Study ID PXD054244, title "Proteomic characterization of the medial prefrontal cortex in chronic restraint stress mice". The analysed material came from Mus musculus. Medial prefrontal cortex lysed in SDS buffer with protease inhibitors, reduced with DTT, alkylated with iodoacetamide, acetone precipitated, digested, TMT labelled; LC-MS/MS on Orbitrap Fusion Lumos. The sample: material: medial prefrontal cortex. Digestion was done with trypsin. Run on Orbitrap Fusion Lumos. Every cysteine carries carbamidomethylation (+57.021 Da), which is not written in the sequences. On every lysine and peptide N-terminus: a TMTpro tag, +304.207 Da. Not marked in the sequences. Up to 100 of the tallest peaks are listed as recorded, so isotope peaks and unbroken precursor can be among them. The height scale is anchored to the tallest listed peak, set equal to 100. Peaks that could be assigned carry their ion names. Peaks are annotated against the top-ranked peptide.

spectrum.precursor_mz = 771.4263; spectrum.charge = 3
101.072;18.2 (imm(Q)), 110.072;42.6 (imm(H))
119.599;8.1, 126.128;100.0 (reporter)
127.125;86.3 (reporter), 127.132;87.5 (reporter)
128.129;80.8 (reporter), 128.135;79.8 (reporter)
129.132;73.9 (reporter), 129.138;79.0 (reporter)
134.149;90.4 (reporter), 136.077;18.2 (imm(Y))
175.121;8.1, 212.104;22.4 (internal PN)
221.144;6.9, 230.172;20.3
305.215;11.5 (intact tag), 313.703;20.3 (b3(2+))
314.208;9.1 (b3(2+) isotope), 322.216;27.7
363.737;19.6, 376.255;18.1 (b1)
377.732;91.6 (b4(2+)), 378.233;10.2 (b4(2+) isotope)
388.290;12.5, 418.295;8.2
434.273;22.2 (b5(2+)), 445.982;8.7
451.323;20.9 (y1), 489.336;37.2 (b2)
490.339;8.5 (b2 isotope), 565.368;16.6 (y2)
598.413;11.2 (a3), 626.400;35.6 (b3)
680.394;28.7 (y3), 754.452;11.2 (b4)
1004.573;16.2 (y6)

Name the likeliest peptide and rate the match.
- ALHQLYYDPNIDNK (0.99)

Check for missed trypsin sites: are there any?
Zero missed sites.